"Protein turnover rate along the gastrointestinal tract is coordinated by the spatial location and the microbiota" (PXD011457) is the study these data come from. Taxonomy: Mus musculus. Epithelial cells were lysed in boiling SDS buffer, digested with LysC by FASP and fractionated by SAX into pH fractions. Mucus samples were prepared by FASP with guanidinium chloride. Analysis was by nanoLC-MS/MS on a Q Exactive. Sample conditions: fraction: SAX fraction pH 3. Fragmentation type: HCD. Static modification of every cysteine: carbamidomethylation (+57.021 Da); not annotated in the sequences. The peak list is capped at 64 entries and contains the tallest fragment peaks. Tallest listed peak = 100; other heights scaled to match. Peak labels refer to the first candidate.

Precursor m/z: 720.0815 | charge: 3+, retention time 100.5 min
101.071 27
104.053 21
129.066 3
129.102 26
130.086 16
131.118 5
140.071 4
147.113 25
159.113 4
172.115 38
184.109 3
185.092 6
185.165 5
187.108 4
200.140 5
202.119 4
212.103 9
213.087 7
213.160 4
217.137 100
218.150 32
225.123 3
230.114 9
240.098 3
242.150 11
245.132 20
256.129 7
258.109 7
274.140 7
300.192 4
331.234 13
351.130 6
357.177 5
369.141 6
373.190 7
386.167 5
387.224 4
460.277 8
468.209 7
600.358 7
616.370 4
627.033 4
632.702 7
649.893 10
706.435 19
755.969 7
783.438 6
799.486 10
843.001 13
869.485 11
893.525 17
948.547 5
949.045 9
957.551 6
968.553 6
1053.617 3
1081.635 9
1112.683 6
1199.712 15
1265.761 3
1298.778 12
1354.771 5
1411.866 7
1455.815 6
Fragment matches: [(101.071, "Imm-Q"), (104.053, "Imm-M"), (129.102, "y1-H2O"), (130.086, "y1-NH3"), (147.113, "y1"), (159.113, "internal SV-CO"), (185.165, "internal VL-CO"), (187.108, "internal SV"), (200.140, "y2-H2O"), (202.119, "internal QT-CO"), (212.103, "internal QT-H2O"), (213.160, "internal VL"), (217.137, "a2"), (218.150, "y2"), (230.114, "internal QT"), (242.150, "internal LQ"), (245.132, "b2"), (256.129, "internal SSV-H2O"), (274.140, "internal SSV"), (300.192, "internal SVL"), (331.234, "y3"), (373.190, "b3"), (387.224, "internal SSVL"), (460.277, "y4"), (600.358, "y12(2+)"), (616.370, "y6"), (649.893, "y13(2+)"), (706.435, "y14(2+)"), (755.969, "y15(2+)"), (799.486, "y16(2+)"), (843.001, "y17(2+)"), (893.525, "y18(2+)"), (948.547, "y19-H2O(2+)"), (949.045, "y19-NH3(2+)"), (957.551, "y19(2+)"), (1112.683, "y11"), (1199.712, "y12"), (1298.778, "y13"), (1411.866, "y14")]
Candidates, best first:
1. MLQTSSVLVSGLRGLGVEIAK (secure, 99%)
PTMs: none
Explained intensity: 75%
Cleavages seen: 14 of 20
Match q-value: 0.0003
Taxon: Mus musculus